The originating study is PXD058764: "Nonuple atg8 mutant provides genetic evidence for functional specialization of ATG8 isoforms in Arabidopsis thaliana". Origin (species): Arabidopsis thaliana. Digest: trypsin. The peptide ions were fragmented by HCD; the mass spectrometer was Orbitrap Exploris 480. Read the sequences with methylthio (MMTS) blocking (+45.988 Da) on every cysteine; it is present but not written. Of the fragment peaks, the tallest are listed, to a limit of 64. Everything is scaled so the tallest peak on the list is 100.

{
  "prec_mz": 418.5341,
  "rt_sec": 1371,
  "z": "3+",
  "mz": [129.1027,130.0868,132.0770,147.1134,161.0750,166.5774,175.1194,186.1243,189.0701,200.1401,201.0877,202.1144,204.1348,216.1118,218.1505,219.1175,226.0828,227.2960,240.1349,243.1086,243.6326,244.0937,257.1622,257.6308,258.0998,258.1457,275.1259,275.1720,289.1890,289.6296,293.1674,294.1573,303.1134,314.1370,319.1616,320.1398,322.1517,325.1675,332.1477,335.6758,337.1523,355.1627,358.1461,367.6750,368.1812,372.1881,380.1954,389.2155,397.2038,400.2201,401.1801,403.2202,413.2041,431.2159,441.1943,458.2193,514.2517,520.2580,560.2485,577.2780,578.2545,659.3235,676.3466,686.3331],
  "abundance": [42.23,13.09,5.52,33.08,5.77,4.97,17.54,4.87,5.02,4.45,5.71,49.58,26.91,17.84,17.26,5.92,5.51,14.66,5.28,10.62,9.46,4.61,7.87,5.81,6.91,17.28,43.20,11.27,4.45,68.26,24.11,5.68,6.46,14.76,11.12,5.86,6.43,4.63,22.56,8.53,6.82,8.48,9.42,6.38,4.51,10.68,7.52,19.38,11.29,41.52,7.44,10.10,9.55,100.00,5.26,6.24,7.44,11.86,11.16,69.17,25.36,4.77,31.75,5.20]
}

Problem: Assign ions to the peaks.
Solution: y1 147.1134, y2 275.1720, y3 389.2155, y4 520.2580, y5 577.2780, y6 676.3466, b2 275.1259, b3 332.1477, b3++ 166.5774, b4 431.2159, b4++ 216.1118, b5 578.2545, b5++ 289.6296, b7++ 367.6750, y1-H2O 129.1027, y1-NH3 130.0868, y2-H2O 257.1622, y2-NH3 258.1457, y3-NH3 372.1881, y6-NH3 659.3235, b3-H2O 314.1370, b4-H2O 413.2041, b5-CH4SO 514.2517, a4 403.2202, prec-CH4SO+++ 397.2038, internal GM-CO 161.0750, internal GM 189.0701, internal NQ 243.1086, internal HGV 294.1573, internal GMN 303.1134, internal HGVM[Oxidation] 441.1943

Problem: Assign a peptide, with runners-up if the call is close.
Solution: {"HHGVM[Oxidation]VGMNQK": "secure, 99%"}

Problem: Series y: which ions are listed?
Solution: y1, y2, y3, y4, y5 and y6.